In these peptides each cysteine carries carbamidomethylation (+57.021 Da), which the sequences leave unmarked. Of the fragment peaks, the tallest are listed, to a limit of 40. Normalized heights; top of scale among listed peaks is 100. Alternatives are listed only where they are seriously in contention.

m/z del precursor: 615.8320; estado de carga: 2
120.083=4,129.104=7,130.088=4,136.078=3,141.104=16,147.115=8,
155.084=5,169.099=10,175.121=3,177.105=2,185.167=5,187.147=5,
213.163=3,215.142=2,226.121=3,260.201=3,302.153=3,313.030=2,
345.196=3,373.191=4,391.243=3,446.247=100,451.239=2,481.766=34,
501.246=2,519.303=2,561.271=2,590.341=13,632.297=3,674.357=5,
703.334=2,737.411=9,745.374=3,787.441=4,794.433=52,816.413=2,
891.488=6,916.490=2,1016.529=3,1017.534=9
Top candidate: (carb)-PKAPGFAQMLK (probable)
Precursor error: -7.8 ppm | Share of listed intensity explained: 82% | Bond coverage: 9 of 10 | Taxon: Homo sapiens | Observed mass: 1229.649 Da
Peak assignments: 120.08 imm(F); 129.10 y1-H2O; 130.09 y1-NH3; 141.10 int. AP-CO; 147.12 y1; 155.08 int. PG; 169.10 int. AP; 226.12 int. APG; 260.20 y2; 302.15 int. PGF; 373.19 int. APGF; 391.24 y3; 446.25 y8++; 481.77 y9++; 519.30 y4; 590.34 y5; 632.30 int. PGFAQM; 737.41 y6; 794.43 y7; 891.49 y8

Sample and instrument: Organism of origin: Homo sapiens. Dissociation method: HCD.